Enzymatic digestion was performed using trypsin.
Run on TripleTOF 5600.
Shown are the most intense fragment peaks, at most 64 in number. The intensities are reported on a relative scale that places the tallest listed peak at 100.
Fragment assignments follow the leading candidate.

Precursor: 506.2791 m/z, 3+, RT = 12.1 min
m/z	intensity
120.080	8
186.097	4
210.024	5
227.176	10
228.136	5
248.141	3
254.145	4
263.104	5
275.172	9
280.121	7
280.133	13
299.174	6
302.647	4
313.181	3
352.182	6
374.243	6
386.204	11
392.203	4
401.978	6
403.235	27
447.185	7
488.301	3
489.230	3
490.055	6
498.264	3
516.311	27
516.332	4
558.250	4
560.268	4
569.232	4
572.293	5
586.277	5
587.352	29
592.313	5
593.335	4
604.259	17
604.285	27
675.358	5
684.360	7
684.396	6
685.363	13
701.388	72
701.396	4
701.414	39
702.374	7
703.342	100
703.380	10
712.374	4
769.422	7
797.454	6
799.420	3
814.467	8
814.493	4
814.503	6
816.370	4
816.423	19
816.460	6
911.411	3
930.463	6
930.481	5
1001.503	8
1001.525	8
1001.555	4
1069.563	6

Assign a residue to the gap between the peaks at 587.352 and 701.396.
The separation is 114.044, consistent with asparagine (N) at residue mass 114.043.

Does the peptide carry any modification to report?
Modifications to report: none.

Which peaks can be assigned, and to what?
703.342 (b6) | 587.352 (y6) | 403.235 (y4) | 604.285 (b5) | 516.311 (y5) | 816.423 (b7) | 386.204 (y4-NH3) | 275.172 (y3) | 1001.503 (b9) | 120.080 (b2-H2O++) | 814.467 (y8) | 684.360 (y7-NH3) | 930.463 (b8) | 352.182 (b6++) | 797.454 (y8-NH3) | 586.277 (b5-H2O) | 228.136 (internal LN) | 701.396 (y7) | 302.647 (b5++)

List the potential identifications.
KQTMDVLNAIQAGK
Chance of being right: 0.99

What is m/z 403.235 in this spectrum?
The peak at m/z 403.235 is assigned to y4, which represents the last 4 residues (QAGK), charge 1+.

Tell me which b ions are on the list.
b5, b6, b7, b8 and b9.

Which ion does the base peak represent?
The ion at m/z 703.342 is b6, corresponding to the first 6 residues (KQTMDV), charge 1+.